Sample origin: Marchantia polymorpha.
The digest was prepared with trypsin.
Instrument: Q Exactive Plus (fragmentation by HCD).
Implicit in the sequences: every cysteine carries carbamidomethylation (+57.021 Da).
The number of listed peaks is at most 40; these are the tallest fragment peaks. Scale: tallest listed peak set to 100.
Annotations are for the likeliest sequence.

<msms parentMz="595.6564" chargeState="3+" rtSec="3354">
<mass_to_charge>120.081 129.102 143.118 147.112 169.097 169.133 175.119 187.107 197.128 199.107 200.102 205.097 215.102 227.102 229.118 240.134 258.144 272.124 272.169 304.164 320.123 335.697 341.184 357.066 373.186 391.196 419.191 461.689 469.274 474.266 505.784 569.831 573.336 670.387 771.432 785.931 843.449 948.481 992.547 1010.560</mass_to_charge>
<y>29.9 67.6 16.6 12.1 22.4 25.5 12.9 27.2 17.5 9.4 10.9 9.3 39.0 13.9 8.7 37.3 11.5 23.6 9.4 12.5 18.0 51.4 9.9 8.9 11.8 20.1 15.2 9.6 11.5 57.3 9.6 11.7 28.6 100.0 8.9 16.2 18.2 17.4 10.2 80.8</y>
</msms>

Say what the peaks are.
immonium F at 120.081; PA internal at 169.097; PV-CO internal at 169.133; y1 at 175.119; a2 at 187.107; PV internal at 197.128; TP internal at 199.107; GF internal at 205.097; b2 at 215.102; VE internal at 229.118; PAA internal at 240.134; EK internal at 258.144; b3 at 272.124; y2 at 272.169; GFV internal at 304.164; DGF internal at 320.123; y6++ at 335.697; PAAT internal at 341.184; a4 at 391.196; b4 at 419.191; y4 at 474.266; y10++ at 505.784; y11++ at 569.831; y5 at 573.336; y6 at 670.387; y7 at 771.432; y15++ at 785.931; y16++ at 843.449; y10-H2O at 992.547; y10 at 1010.560

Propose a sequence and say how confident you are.
VDGFVEKPAATPVTTPR
Confidence: very high